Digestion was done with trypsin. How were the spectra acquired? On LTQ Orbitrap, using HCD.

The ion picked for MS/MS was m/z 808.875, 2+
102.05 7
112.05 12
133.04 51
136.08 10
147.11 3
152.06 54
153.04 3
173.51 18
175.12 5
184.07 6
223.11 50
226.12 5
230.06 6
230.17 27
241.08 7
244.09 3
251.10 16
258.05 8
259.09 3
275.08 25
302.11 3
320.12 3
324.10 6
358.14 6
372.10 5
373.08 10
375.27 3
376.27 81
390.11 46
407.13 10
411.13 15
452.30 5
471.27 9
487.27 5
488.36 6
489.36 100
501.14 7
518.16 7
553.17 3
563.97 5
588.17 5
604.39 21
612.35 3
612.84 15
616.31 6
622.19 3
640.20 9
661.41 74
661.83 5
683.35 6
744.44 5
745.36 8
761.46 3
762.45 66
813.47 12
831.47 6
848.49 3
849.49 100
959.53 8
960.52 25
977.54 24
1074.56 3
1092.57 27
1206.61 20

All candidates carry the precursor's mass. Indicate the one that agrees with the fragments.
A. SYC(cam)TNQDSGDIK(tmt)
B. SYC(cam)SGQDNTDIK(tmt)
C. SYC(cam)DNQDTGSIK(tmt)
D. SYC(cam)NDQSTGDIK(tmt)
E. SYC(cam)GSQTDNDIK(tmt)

D fits best. Matched b and y ions per candidate: 7 for A, 6 for B, 8 for C, 12 for D and 6 for E.

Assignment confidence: 0.99
Interpreted peaks: 133.04 is imm. C(cam), 136.08 is imm. Y, 223.11 is a2, 230.17 is tag ion, 244.09 is int DQ, 251.10 is b2, 275.08 is int C(cam)N, 324.10 is int YC(cam), 358.14 is int NDQ, 376.27 is y1, 390.11 is int C(cam)ND, 411.13 is b3, 489.36 is y2, 518.16 is int C(cam)NDQ, 553.17 is int YC(cam)ND, 604.39 is y3, 622.19 is b5-18, 640.20 is b5, 661.41 is y4, 744.44 is y5-18, 762.45 is y5, 831.47 is y6-18, 849.49 is y6, 959.53 is y7-18, 960.52 is y7-17, 977.54 is y7, 1074.56 is y8-18, 1092.57 is y8, 1206.61 is y9